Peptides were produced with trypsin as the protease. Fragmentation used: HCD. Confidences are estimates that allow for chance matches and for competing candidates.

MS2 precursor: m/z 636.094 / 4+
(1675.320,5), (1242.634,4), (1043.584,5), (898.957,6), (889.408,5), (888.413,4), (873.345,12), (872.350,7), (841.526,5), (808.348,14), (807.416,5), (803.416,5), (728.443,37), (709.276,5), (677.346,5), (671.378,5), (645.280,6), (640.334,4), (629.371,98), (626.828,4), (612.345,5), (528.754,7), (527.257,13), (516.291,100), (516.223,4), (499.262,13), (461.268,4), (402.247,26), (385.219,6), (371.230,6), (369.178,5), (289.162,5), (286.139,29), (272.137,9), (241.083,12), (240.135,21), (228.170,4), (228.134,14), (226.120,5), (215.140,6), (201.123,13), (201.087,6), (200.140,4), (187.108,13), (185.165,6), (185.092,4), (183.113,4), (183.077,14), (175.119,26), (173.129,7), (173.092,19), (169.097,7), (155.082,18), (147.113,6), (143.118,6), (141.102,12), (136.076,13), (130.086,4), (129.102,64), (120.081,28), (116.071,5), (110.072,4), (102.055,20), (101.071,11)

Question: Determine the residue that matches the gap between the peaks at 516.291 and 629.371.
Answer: The gap is 113.080, which matches leucine or isoleucine (L/I), residue mass 113.084.

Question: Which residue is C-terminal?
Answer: Arginine, i.e. R.

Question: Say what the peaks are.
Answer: y1 +R = 175.119, y2 +N = 289.162, y3 +L = 402.247, y4 +N = 516.291, y5 +I = 629.371, y6 +V = 728.443, y7 +L = 841.526, y9 +DS = 1043.584, b2 +EA = 201.087, b11 = 1242.634, y2-NH3 = 272.137, y3-NH3 = 385.219, y4-NH3 = 499.262, y5-NH3 = 612.345, b2-H2O = 183.077, b12-NH3 2+ = 677.346, b16-NH3 2+ = 898.957, a1 = 102.055, a2 = 173.092, int SL-CO = 173.129, int SL-H2O = 183.113, int IN-CO = 200.140, int SL = 201.123, int IN = 228.134, int VK = 228.170, immonium Q = 101.071

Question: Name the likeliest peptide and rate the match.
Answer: EAEEKEKEGIVKQDSLVINLNR [high, 99%]